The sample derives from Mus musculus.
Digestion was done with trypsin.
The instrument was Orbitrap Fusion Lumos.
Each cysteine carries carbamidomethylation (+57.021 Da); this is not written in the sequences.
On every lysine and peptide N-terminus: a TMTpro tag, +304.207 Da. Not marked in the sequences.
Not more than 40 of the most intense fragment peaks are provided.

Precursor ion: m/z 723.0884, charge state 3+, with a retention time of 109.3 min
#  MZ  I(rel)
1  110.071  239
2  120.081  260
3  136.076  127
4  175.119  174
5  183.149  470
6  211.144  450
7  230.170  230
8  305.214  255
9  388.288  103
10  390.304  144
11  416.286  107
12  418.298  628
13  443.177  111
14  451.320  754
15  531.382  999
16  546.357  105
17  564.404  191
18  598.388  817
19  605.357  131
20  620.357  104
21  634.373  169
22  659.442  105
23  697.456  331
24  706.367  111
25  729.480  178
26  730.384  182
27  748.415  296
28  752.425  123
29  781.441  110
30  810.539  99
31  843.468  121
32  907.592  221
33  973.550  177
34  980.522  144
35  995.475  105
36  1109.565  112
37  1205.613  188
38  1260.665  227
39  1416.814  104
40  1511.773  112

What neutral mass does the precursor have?
2166.243 Da, which is the difference m/z − 1.00728 multiplied by 3.

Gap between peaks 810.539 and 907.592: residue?
The spacing comes out at 97.053. That corresponds to proline (P), residue mass 97.053.

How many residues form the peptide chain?
Residues: 14.

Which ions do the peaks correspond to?
531.382 (b2), 598.388 (y2), 451.320 (y1), 418.298 (b1), 183.149 (internal LP-28), 211.144 (internal LP), 697.456 (y3), 120.081 (imm(F)), 305.214 (cleaved tag), 1260.665 (b9), 907.592 (y5), 729.480 (b4), 973.550 (b6), 390.304 (a1), 443.177 (internal PTED), 810.539 (y4)

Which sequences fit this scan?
{"LLPTEDTGEPLVFK": "99%"}
Apparently also in the isolation window: LQLALDVEHLGEQIQR (3+, m/z 722.74): 175.119 (y1), 546.357 (b2), 659.442 (b3), 730.384 (y6), 843.468 (y7), 980.522 (y8), 1109.565 (y9)